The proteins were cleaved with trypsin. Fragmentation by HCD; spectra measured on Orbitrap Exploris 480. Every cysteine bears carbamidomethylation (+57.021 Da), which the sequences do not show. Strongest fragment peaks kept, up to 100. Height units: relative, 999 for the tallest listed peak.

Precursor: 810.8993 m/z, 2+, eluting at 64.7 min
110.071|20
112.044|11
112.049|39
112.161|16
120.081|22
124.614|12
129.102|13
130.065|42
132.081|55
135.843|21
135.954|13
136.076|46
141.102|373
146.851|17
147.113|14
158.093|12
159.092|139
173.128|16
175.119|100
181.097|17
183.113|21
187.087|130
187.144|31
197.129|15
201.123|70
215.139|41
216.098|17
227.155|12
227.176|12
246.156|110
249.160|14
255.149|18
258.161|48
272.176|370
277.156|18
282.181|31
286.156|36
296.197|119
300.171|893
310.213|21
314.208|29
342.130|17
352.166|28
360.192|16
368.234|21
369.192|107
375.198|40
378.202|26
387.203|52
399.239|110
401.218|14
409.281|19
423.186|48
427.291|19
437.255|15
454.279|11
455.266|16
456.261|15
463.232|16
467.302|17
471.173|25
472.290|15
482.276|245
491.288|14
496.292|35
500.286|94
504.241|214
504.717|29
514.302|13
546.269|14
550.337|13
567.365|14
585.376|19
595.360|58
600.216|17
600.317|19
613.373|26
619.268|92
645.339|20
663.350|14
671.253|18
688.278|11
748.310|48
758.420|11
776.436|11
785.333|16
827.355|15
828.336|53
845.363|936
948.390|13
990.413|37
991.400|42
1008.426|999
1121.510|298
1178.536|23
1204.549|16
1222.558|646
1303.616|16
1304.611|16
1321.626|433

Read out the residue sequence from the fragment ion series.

Neutral mass 1619.784 Da (precursor m/z 810.8993, 2+).

Start at 19.018 (water plus a proton) and follow the y series from the C-terminus:
y1 175.119: +156.101 = R
y2 246.156: +71.037 = A
y3 375.198: +129.042 = E
y4 504.241: +129.043 = E
y5 619.268: +115.027 = D
y6 748.310: +129.042 = E
y7 845.363: +97.053 = P
y8 1008.426: +163.063 = Y
y9 1121.510: +113.084 = L/I
y10 1222.558: +101.048 = T
y11 1321.626: +99.068 = V
Subtract the last y ion from the whole peptide (MH+): 299.17 = a mass that would fit L/I + W

b series | from N-terminus | start H+ (1.007):
b2 300.171: +299.164 = a mass that would fit L/I + W
b3 399.239: +99.068 = V
b4 500.286: +101.047 = T
b5 613.373: +113.087 = L/I
b6 776.436: +163.063 = Y

From these steps alone: [gap 299.164]VTLYPEDEEAR. L stands for leucine or isoleucine, which have the same mass.

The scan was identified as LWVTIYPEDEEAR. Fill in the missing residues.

The gap of 299.164 is LW, calculated 299.163.
Whole peptide: calculated 1619.783 Da, measured 1619.784.

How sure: 0.99
Fragment assignments:
y_8	1008.426
y_7	845.363
b_2	300.171
y_10	1222.558
y_11	1321.626
a_2	272.176
y_9	1121.510
b_4-H2O	482.276
y_4	504.241
immonium W	159.092
internal VTI-H2O	296.197
b_3	399.239
y_2	246.156
internal WVT-H2O	369.192
y_1	175.119
b_4	500.286
y_5	619.268
internal VT	201.123
b_5-H2O	595.360
y_7-NH3	828.336
internal WVT	387.203
internal WV-CO	258.161
y_6	748.310
y_7^2+	423.186
immonium Y	136.076
y_8-NH3	991.400
internal TI	215.139
y_3	375.198
y_8-H2O	990.413
internal WV	286.156
internal TI-CO	187.144
y_8^2+	504.717
internal VTI	314.208
internal TIY	378.202
b_5	613.373
internal PEDE	471.173
internal VT-H2O	183.113
a_5	585.376
internal IY	277.156
internal PEDEEA	671.253
internal PEDEE	600.216
internal PED	342.130
y_11-NH3	1304.611
internal VT-CO	173.128
y_10-H2O	1204.549
internal TIY-H2O	360.192
y_11-H2O	1303.616
internal TI-H2O	197.129
y_7-H2O	827.355
a_4	472.290
internal IY-CO	249.160
y_1-NH3	158.093
b_6	776.436
b_6-H2O	758.420